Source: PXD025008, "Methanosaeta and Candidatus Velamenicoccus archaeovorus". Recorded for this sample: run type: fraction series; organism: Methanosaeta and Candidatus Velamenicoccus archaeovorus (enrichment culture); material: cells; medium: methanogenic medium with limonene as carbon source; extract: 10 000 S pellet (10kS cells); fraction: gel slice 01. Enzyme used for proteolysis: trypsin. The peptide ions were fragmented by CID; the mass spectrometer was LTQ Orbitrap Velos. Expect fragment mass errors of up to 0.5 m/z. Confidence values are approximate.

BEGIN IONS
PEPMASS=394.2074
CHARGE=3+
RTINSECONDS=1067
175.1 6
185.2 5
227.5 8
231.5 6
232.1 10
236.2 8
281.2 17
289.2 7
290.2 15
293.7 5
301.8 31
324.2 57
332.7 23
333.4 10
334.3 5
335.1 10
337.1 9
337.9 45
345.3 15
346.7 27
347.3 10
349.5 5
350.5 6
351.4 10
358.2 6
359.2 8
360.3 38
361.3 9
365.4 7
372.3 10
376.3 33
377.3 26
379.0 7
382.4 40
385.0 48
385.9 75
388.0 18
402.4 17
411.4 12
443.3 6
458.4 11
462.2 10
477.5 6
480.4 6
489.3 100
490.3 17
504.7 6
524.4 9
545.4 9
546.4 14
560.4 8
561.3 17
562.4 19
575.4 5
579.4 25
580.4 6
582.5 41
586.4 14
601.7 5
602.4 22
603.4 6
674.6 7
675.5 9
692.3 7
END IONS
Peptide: QVHDVIEANR
Reliability: 99%
Other candidates: none
Modified residues: none | Chemical formula: C49H81N17O17 | Calculated monoisotopic mass: 1179.5996 Da | Error: +0.6 ppm | Matched intensity: 39% | Bond coverage: 8 of 9 | Observed mass: 1179.600 Da | Stretches of unproven order: Q1-V2
Fragment annotation:
175.1 y1
289.2 y2
290.2 b5^2
301.8 y5^2
337.9 b6-18^2
346.7 b6^2
351.4 y6^2
360.3 y3
361.3 y3+i
365.4 b3
402.4 b7-18^2
411.4 b7^2
462.2 b4-18
477.5 y8^2
480.4 b4
489.3 y4
490.3 y4+i
579.4 b5
580.4 b5+i
602.4 y5
603.4 y5+i
692.3 b6